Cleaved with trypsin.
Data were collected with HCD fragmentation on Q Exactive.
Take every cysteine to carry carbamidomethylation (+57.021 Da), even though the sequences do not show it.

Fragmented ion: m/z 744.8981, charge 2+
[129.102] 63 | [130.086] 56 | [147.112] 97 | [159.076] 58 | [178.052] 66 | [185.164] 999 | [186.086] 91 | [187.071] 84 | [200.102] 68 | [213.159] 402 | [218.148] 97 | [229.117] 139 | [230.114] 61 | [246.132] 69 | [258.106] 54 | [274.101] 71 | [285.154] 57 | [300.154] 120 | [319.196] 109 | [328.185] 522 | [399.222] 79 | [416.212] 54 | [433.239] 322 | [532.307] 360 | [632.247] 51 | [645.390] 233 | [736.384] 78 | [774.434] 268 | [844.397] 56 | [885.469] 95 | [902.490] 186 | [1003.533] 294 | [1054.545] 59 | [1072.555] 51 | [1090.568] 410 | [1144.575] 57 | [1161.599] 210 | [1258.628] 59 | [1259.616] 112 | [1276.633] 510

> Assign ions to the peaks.
ion	m/z
y1 +K	147.112
y2 +A	218.148
y3 +T	319.196
y4 +N	433.239
y5 +V	532.307
y6 +I	645.390
y7 +E	774.434
y8 +Q	902.490
y9 +T	1003.533
y10 +S	1090.568
y11 +A	1161.599
y12 +D	1276.633
b2 +VL	213.159
b3 +D	328.185
b4 +A	399.222
b8	844.397
y1-H2O	129.102
y1-NH3	130.086
y4-NH3	416.212
y8-NH3	885.469
y10-H2O	1072.555
y11-NH3	1144.575
y12-H2O	1258.628
y12-NH3	1259.616
a2	185.164
prec-NH3 2+	736.384
int. AS	159.076
int. DA	187.071
int. LD	229.117
int. TQ	230.114
int. QE	258.106
int. DAS	274.101
int. LDA	300.154

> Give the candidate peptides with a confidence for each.
VLDASTQEIVNTAK
Assignment confidence: 99%
Close rivals: nothing close

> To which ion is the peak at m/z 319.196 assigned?
m/z 319.196 is due to y3, that is, the last 3 residues (TAK), charge 1+.

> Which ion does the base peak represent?
The identity of the m/z 185.164 peak is a2: the first 2 residues (VL), charge 1+, minus CO.

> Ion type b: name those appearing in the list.
b2, b3, b4 and b8.

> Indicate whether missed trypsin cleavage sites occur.
Missed sites: 0.